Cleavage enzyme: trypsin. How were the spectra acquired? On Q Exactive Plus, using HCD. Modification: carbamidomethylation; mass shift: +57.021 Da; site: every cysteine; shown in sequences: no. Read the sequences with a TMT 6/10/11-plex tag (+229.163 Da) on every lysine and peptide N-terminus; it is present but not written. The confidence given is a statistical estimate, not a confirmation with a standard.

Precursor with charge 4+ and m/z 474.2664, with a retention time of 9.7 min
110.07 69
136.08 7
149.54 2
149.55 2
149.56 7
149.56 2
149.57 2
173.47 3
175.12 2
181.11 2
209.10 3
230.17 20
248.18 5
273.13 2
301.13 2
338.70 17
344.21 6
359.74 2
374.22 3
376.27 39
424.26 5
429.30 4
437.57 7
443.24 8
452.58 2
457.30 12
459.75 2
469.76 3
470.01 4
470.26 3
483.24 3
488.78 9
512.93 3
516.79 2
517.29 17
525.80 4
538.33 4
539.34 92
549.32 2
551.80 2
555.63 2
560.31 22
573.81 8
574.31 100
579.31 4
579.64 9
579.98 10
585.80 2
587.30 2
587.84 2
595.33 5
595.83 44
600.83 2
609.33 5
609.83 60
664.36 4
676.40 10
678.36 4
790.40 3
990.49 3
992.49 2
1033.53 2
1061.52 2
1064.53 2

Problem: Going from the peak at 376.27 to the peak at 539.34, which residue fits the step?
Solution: The distance between the peaks is 163.07, which fits the residue mass of tyrosine (Y), 163.06.

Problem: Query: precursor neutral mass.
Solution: Using (m/z − 1.00728) × 4, the mass is 1893.036 Da.

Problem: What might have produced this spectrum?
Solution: MKEEGNAHYK (99%)

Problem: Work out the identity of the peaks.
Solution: 574.31: b6^2, 539.34: y2, 110.07: imm. H, 609.83: b7^2, 376.27: y1, 230.17: intact tag, 517.29: b5^2, 338.70: y3^2, 676.40: y3, 488.78: b4^2, 136.08: imm. Y, 424.26: b3^2, 678.36: b8^2, 470.01: prec-17^4, 470.26: prec-17^4 iso1, 374.22: y4^2, 209.10: internal AH, 469.76: prec-18^4, 452.58: b8^3, 273.13: internal HY-28, 181.11: internal AH-28, 359.74: b2^2, 301.13: internal HY, 459.75: y6^2, 600.83: b7-18^2

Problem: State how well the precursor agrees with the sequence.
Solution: The calculated m/z equals 474.2670; accordingly, the error equals -1.2 ppm.

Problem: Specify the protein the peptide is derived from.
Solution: J domain-containing protein (CTHT_0070140, G0SHI5, Chaetomium thermophilum), residues 619 to 628.

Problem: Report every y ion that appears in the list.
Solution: y1, y2, y3, y4 and y6.